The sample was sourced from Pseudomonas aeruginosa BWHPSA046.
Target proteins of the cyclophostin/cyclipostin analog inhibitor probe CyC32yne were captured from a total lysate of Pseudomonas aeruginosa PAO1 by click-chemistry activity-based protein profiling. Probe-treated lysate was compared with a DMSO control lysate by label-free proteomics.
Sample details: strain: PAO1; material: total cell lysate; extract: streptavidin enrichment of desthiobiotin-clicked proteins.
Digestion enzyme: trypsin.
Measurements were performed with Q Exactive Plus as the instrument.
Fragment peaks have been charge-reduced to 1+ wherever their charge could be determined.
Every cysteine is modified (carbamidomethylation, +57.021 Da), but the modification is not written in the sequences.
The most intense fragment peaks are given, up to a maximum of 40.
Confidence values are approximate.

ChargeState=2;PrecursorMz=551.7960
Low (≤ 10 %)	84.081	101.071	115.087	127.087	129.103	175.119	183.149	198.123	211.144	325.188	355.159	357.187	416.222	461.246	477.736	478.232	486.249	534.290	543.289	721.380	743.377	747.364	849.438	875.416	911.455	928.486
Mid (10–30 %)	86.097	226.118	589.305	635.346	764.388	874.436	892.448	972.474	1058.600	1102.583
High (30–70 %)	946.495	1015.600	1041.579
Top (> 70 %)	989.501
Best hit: IPQETSK[+43.0058]TR (85%)
Molecular formula: C45H79N15O17 | Mass error: -0.4 ppm | Share of listed intensity explained: 55% | Backbone bonds with an ion: 5 of 8 | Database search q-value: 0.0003 | Neutral mass: 1101.577 Da | Order not fixed by the main ion series: T5-T8
Fragment matches: 175.119 y1 +R; 635.346 y5; 764.388 y6 +E; 892.448 y7 +Q; 989.501 y8 +P; 211.144 b2 +IP; 747.364 y6-NH3; 874.436 y7-H2O; 875.416 y7-NH3; 972.474 y8-NH3; 486.249 y8-H2O++; 911.455 b8-NH3; 183.149 a2; 1102.583 p; 198.123 int. PQ-CO; 226.118 int. PQ; 355.159 int. PQE; 86.097 immonium L/I; 101.071 immonium Q